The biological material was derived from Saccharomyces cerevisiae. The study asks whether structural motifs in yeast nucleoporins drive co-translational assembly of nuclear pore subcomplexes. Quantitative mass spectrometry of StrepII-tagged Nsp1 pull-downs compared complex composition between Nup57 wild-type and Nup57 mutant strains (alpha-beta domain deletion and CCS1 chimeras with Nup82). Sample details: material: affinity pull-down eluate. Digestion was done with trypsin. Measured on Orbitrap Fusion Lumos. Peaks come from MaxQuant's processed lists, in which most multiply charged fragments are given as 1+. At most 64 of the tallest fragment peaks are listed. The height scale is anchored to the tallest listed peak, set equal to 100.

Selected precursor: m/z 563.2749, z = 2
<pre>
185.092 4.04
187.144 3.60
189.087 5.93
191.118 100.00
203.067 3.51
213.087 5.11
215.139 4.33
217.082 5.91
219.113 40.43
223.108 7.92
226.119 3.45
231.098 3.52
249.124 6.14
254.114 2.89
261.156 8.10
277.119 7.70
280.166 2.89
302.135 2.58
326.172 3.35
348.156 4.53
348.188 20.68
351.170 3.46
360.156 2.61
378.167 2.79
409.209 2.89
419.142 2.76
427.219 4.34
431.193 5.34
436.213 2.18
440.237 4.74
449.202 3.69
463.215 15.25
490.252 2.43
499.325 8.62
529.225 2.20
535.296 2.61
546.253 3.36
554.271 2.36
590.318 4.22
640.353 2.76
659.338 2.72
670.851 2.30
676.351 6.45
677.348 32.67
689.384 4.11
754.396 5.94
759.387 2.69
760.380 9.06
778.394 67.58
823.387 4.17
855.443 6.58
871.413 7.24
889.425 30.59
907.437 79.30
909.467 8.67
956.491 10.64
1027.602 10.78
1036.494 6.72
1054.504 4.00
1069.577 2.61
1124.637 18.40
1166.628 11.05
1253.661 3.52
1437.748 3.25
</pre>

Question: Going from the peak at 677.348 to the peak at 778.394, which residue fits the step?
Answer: Difference 101.046, in line with threonine (T) (residue mass 101.048).

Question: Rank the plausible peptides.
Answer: AFETLTDSNK (almost certain)

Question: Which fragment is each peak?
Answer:
mz,ion
187.144,int. TL-CO
189.087,int. TD-CO
191.118,a2
203.067,int. DS
213.087,int. ET-H2O
215.139,int. TL
217.082,int. TD
219.113,b2
231.098,int. ET
249.124,int. FE-CO
261.156,y2
277.119,int. FE
348.156,b3
348.188,y3
360.156,int. FET-H2O
378.167,int. FET
431.193,b4-H2O
449.202,b4
463.215,y4
546.253,y5-H2O
554.271,p-H2O^2
659.338,y6-H2O
677.348,y6
760.380,y7-H2O
778.394,y7
889.425,y8-H2O
907.437,y8
1036.494,y9-H2O
1054.504,y9

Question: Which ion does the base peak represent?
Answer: The peak at m/z 191.118 belongs to a2, i.e. the first 2 residues (AF), charge 1+, minus CO.

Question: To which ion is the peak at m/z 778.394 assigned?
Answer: The peak at m/z 778.394 is the ion y7, which here means the last 7 residues (TLTDSNK), charge 1+.